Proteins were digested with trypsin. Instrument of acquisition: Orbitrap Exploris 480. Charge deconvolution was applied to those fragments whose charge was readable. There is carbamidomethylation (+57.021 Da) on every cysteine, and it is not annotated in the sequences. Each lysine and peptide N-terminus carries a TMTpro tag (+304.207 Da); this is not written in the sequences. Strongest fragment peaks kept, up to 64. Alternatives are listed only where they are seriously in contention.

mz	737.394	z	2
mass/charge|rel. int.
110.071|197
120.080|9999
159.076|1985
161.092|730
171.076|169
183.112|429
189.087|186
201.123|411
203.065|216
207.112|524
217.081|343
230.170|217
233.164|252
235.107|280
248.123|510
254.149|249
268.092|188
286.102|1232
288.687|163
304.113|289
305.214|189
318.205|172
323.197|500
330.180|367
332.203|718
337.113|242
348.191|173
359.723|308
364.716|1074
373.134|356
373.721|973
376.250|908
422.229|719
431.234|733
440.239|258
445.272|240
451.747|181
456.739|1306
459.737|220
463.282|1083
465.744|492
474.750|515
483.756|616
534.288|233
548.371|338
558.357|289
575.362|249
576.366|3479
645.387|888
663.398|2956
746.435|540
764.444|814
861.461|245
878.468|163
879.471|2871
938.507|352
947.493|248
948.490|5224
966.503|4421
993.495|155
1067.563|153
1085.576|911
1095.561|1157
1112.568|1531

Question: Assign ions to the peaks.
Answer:
161.09 y2 +AA
248.12 y3 +S
376.25 b1 +A
463.28 b2 +S
576.37 b3 +L
663.40 b4 +S
764.44 b5 +T
879.47 b6 +D
966.50 b7 +S
445.27 b2-H2O
558.36 b3-H2O
645.39 b4-H2O
746.44 b5-H2O
861.46 b6-H2O
948.49 b7-H2O
1095.56 b8-H2O
548.37 a3
938.51 a7
159.08 internal SA
171.08 internal ST-H2O
183.11 internal SL-H2O
189.09 internal ST
201.12 internal SL
203.07 internal DS
207.11 internal SF-CO
217.08 internal TD
235.11 internal SF
286.10 internal STD-H2O
304.11 internal STD
330.18 internal SFI-H2O
348.19 internal SFI
120.08 imm(F)
305.21 intact tag

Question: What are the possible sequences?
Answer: ASLSTDSFISAA, probability 99%

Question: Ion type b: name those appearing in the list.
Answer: b1, b2, b3, b4, b5, b6 and b7.

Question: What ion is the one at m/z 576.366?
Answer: The identity of the m/z 576.366 peak is b3: the first 3 residues (ASL), charge 1+.

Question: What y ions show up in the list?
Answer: y2 and y3.